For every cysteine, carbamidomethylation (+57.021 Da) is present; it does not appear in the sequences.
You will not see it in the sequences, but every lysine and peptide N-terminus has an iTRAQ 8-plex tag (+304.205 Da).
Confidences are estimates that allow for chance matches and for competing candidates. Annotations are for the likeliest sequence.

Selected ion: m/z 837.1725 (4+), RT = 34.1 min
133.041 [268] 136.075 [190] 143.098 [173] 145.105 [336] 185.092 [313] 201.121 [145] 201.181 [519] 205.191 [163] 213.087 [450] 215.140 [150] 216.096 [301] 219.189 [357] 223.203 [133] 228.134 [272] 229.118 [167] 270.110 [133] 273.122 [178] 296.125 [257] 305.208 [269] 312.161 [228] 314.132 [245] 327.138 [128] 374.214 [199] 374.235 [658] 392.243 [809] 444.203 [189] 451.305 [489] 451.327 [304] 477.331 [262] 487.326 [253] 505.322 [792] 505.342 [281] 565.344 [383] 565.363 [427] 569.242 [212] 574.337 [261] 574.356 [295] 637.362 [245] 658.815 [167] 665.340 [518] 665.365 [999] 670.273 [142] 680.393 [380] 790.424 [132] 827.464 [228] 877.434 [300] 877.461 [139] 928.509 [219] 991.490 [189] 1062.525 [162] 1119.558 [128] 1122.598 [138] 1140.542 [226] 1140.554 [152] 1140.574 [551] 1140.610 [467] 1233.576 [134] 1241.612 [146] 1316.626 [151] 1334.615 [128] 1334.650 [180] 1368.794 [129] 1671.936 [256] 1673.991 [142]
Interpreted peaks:
y1: 451.327
y2: 565.363
y3: 680.393
y4: 827.464
y5: 928.509
y7: 1140.574
y8: 1241.612
b1: 392.243
b2: 505.322
b3: 665.365
b5: 877.434
b7: 991.490
b8: 1062.525
b9: 1119.558
b10: 1233.576
b11: 1334.615
b2-18: 487.326
b11-18: 1316.626
a2: 477.331
a3: 637.362
internal PN[+0.9840]G: 270.110
internal GNT: 273.122
Sequence: SICPN[+0.9840]GGAGNTLTNLDLTTPDTFDNK
ID confidence: highly likely
Monoisotopic mass: 3344.6656 Da
Error: -1.4 ppm
Backbone bonds with an ion: 16 of 25
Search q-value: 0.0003

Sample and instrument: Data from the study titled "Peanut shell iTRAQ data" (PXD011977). The sample was taken from Arachis hypogaea. Sample details: run type: fraction series; material: shell; extract: high-pH reversed-phase peptide fraction; itraq channels: mixed treatment conditions. Peptides were produced with trypsin as the protease. Mass spectrometer: TripleTOF 5600.